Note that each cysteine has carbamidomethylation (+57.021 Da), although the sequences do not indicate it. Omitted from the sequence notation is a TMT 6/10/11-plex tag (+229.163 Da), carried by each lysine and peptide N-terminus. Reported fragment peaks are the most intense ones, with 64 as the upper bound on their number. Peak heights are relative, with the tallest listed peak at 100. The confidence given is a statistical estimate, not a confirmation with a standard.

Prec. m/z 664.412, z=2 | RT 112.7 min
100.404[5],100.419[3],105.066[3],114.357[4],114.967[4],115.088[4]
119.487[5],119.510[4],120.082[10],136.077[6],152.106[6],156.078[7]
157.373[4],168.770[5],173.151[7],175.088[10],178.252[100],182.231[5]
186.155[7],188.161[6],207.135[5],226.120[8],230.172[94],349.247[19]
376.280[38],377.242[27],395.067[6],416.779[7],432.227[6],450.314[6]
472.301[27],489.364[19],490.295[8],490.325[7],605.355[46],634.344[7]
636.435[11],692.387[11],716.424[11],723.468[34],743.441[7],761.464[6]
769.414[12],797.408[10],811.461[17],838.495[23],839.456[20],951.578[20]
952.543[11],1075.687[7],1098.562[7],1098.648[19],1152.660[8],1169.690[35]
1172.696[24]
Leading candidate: FLDSFLK [99%]
Theoretical neutral mass: 1326.7953 Da
Bonds covered: 6 of 6
From protein: Peptide chain release factor 3 (prfC, B8G1M0)
Residues: 267-273
Species: Desulfitobacterium hafniense
Specificity: one end was not made by the enzyme
Assignments:
y1	376.28
y2	489.36
y3	636.44
y4	723.47
y5	838.50
y6	951.58
b1	377.24
b2	490.33
b3	605.36
b4	692.39
b5	839.46
b6	952.54
a1	349.25
a5	811.46
imm F	120.08
intact tag	230.17

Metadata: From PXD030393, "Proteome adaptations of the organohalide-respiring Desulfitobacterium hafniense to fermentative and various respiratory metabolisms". The sample was sourced from Desulfitobacterium hafniense DCB-2. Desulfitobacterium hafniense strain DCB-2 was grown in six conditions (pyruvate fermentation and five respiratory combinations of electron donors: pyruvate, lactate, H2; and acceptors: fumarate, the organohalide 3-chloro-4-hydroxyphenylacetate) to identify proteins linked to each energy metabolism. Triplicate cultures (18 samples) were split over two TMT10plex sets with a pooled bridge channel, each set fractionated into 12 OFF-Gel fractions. The proteins were cleaved with trypsin. Spectra from Orbitrap Fusion Lumos, fragmentation method HCD.